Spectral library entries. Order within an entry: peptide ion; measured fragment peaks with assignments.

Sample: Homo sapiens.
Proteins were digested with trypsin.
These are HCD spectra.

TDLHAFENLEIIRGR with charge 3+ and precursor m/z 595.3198
> 147.113 <134>
> 159.092 <82>
> 173.128 <73>
> 175.119 <75> y_1+
> 187.144 <631>
> 188.071 <78>
> 189.087 <63> a_2+
> 191.118 <62>
> 199.107 <69>
> 201.123 <80>
> 209.104 <105> int(HA)
> 215.139 <168>
> 217.082 <147> b_2+
> 223.155 <58> int(LH-CO)
> 227.102 <84>
> 251.150 <114> int(LH)
> 261.156 <67>
> 439.232 <87> a_4+
> 467.225 <91> b_4+
> 485.600 <351> y_12+++
> 485.794 <89> y_8++
> 523.296 <61> y_13+++
> 523.630 <75> y_13+++ iso1
> 537.249 <75>
> 538.253 <91>
> 550.314 <110> y_9++
> 566.369 <56>
> 597.384 <75> y_5-NH3+
> 623.849 <500> y_10++
> 628.342 <58>
> 659.368 <1000> y_11++
> 726.430 <79> y_6-NH3+
> 727.897 <303> y_12++
> 784.440 <76> y_13++
> 847.399 <73>
> 862.474 <68>
> 912.518 <150>
> 976.517 <222>
> 1081.546 <71>
> 1082.569 <72>
Certainty: 0.99

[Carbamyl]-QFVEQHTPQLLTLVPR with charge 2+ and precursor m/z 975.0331
> 144.077 <50> a_1+
> 172.072 <335> b_1+
> 175.119 <65> y_1+
> 184.329 <29>
> 239.113 <72> int(HT)
> 249.097 <49>
> 255.145 <54> y_2-NH3+
> 272.172 <334> y_2+
> 274.120 <70>
> 276.136 <49>
> 291.531 <34>
> 298.119 <31>
> 319.140 <526> b_2+
> 371.239 <76> y_3+
> 373.189 <80>
> 401.183 <75> b_3-NH3+
> 418.209 <212> b_3+
> 504.249 <48>
> 535.324 <41>
> 547.249 <38> b_4+
> 585.372 <73> y_5+
> 629.381 <44>
> 636.198 <40>
> 698.453 <52> y_6+
> 812.378 <63>
> 870.405 <47>
> 918.679 <44>
> 945.021 <68>
> 982.536 <42>
> 1036.650 <1000> y_9+
> 1093.680 <46>
> 1137.699 <352> y_10+
> 1224.420 <42>
> 1274.757 <239> y_11+
> 1387.781 <45>
> 1402.818 <49> y_12+
> 1403.805 <83>
> 1531.856 <143> y_13+
> 1532.842 <152>
Certainty: 0.99

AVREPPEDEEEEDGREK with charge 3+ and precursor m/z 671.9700
> 102.055 <541> immonium E
> 110.071 <306>
> 136.075 <180>
> 143.118 <224> a_2+
> 175.118 <219>
> 181.096 <188>
> 241.081 <162>
> 245.076 <190> int(ED)
> 245.142 <140> y_4++
> 277.157 <319> b_5++
> 325.683 <217> b_6++
> 327.213 <168> b_3+
> 422.691 <140> y_7-H2O++
> 447.718 <314> b_8++
> 456.255 <456> b_4+
> 487.215 <146> y_8-H2O++
> 489.277 <528> y_4+
> 509.761 <312>
> 512.239 <230> b_9++
> 551.734 <157> y_9-H2O++
> 553.308 <540> b_5+
> 574.792 <159>
> 590.278 <160>
> 604.303 <493> y_5+
> 665.966 <148> parent-H2O+++
> 715.338 <187> y_6-H2O+
> 724.323 <139>
> 733.345 <684> y_6+
> 766.431 <214>
> 779.403 <592> b_7+
> 779.829 <169> y_13++
> 844.379 <215> y_7-H2O+
> 862.387 <781> y_7+
> 881.457 <299>
> 894.429 <1000> b_8+
> 973.417 <173> y_8-H2O+
> 991.429 <388> y_8+
> 1018.512 <232>
> 1023.472 <411> b_9+
> 1152.512 <235> b_10+
Certainty: 0.99

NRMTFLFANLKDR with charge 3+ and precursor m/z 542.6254
> 120.081 <1000> immonium F
> 129.103 <152>
> 136.076 <54>
> 157.313 <20>
> 175.119 <469> y_1+
> 185.166 <24>
> 186.089 <28> int(AN)
> 191.120 <42> int(FA-CO)
> 201.125 <34>
> 210.218 <22>
> 219.115 <32> int(FA)
> 233.165 <29>
> 242.750 <29>
> 290.147 <165> y_2+
> 314.674 <27> y_5-NH3++
> 327.317 <29>
> 418.242 <472> y_3+
> 503.244 <210> b_4+
> 531.327 <213> y_4+
> 606.288 <47>
> 622.316 <36> a_5+
> 628.339 <208> y_5-NH3+
> 645.370 <613> y_5+
> 650.310 <518> b_5+
> 699.382 <211> y_6-NH3+
> 716.405 <453> y_6+
> 735.411 <57>
> 763.396 <869> b_6+
> 765.406 <50>
> 846.456 <61> y_7-NH3+
> 858.614 <39>
> 863.476 <402> y_7+
> 910.457 <214> b_7+
> 981.504 <68> b_8+
> 982.493 <51>
> 1095.547 <52> b_9+
> 1279.395 <48>
> 1301.092 <48>
> 1301.787 <36>
> 1485.927 <36>
Certainty: 0.99